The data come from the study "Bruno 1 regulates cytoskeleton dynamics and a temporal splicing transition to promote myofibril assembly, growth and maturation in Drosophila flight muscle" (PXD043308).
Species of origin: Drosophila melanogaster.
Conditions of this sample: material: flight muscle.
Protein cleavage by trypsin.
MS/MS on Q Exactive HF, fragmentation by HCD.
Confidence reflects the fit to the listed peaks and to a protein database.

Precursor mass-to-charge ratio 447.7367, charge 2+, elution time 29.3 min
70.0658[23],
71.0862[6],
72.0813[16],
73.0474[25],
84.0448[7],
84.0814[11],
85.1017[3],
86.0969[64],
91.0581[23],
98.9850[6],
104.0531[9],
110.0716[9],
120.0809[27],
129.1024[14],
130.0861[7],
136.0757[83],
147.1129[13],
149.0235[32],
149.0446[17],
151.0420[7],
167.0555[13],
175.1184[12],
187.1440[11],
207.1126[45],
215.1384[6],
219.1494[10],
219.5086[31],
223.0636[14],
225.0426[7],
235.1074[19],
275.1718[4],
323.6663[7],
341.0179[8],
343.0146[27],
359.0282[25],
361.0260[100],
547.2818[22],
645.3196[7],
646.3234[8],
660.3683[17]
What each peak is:
- 147.11: y(1) +K
- 275.17: y(2) +Q
- 547.28: y(5) +SNA
- 660.37: y(6) +I
- 235.11: b(2) +YA
- 129.10: y(1)-H2O
- 130.09: y(1)-NH3
- 207.11: a(2)
- 84.04: Imm-Q-NH3
- 84.08: Imm-K-NH3
- 86.10: Imm-L/I
- 136.08: Imm-Y
Candidates:
#1 YAISNAQK - firm, 99%
Calculated monoisotopic mass: 893.4607 Da
Explained intensity: 39%
From protein: Long-chain-fatty-acid--CoA ligase heimdall (hll, Q9V3U0)
Position in protein: 632-639
Organism: Drosophila melanogaster